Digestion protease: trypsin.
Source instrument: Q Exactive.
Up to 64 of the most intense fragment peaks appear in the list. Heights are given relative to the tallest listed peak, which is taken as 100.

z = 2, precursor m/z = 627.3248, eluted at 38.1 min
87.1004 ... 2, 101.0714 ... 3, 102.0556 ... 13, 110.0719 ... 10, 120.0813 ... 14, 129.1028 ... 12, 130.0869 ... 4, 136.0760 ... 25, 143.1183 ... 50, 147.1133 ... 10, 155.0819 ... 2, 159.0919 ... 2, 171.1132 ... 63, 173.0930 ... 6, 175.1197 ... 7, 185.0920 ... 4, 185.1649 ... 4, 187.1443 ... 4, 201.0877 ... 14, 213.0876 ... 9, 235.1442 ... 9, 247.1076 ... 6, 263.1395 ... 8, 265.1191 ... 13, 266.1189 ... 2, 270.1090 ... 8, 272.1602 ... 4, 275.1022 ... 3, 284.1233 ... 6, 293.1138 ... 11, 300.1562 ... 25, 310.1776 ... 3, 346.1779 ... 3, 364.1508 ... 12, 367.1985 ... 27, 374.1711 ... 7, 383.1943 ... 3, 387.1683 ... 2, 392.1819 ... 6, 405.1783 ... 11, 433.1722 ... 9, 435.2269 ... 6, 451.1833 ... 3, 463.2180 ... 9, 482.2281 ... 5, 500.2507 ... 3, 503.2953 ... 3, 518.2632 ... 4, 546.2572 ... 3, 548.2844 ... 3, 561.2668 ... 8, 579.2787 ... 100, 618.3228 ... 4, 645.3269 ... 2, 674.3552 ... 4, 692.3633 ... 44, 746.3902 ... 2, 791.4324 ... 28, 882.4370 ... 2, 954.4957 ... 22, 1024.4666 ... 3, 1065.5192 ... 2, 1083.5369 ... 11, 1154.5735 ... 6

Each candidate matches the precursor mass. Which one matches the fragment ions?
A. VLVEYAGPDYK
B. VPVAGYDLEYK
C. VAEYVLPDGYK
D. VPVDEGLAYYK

Result: C, VAEYVLPDGYK. Matching b and y ions: 4 for A, 3 for B, 13 for C and 3 for D.

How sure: confident, 99%
Annotation: 579.2787 y5, 171.1132 b2, 143.1183 a2, 692.3633 y6, 791.4324 y7, 367.1985 y3, 300.1562 b3, 136.0760 Imm-Y, 954.4957 y8, 201.0877 internal-AE, 102.0556 Imm-E, 265.1191 internal-EY-CO, 129.1028 y1-H2O, 364.1508 internal-AEY, 293.1138 internal-EY, 1083.5369 y9, 147.1133 y1, 433.1722 internal-PDGY, 213.0876 internal-PD, 463.2180 b4, 235.1442 internal-YV-CO, 263.1395 internal-YV, 561.2668 y5-H2O, 270.1090 internal-PDG, 374.1711 internal-EYV-H2O, 392.1819 internal-EYV, 435.2269 a4, 1154.5735 y10, 173.0930 internal-AE-CO, 482.2281 y4, 674.3552 y6-H2O, 618.3228 p-H2O 2+, 272.1602 a3, 185.0920 internal-PD-CO, 130.0869 y1-NH3, 383.1943 internal-LPDG, 310.1776 y2, 275.1022 internal-EY-H2O, 1065.5192 y9-H2O